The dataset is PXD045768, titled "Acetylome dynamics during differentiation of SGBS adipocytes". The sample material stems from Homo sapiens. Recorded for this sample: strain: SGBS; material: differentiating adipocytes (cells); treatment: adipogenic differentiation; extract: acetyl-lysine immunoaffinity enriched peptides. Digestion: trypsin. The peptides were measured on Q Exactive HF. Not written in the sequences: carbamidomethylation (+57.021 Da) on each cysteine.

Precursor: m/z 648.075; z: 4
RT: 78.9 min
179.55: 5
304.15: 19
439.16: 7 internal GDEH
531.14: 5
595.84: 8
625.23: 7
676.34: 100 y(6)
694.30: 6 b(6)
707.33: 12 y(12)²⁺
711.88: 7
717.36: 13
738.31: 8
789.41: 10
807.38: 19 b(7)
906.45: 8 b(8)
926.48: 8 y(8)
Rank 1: DKGEYTLVVK[Acetyl]WGDEHIPGSPYR as its M+1 isotope
Assignment confidence: 90%
Theoretical neutral mass: 2587.2707 Da
Backbone bonds with an ion: 6 of 21
Protein match: Filamin-A (FLNA, P21333)
Residues: 2622-2643
Protein's organism: Homo sapiens